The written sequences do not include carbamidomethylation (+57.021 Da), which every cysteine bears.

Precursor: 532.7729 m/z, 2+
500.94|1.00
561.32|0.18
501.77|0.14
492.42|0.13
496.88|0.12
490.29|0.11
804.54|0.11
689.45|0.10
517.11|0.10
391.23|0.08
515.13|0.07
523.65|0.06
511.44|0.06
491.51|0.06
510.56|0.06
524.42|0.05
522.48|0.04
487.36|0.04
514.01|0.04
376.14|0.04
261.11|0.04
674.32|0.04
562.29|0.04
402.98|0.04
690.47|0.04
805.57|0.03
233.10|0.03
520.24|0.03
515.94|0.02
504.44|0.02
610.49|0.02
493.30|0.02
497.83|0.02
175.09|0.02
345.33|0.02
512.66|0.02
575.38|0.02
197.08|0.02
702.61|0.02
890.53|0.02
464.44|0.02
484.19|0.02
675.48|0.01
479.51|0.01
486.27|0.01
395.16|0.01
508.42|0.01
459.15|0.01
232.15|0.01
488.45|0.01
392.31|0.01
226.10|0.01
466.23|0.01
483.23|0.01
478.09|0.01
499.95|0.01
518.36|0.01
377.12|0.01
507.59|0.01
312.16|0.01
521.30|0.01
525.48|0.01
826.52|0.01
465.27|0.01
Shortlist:
1. M(ox)LDKAVSER (0.99)
Modifications: oxidation on M1 | Elemental formula: C43H77N13O16S | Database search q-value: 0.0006
Assignments: 175.09 (y1), 233.10 (a2), 261.11 (b2), 345.33 (y6(2+)), 376.14 (b3), 377.12 (b3 M+1), 391.23 (y3), 392.31 (y3 M+1), 487.36 (b4-NH3), 488.45 (b4-NH3 M+1), 490.29 (y4), 561.32 (y5), 562.29 (y5 M+1), 674.32 (b6), 675.48 (b6 M+1), 689.45 (y6), 690.47 (y6 M+1), 804.54 (y7), 805.57 (y7 M+1)

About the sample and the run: Protease for the digest: trypsin. The measurements used LTQ Orbitrap Elite as the mass spectrometer and CID for fragmentation. Low-resolution MS/MS; allow 0.5 m/z on fragment masses.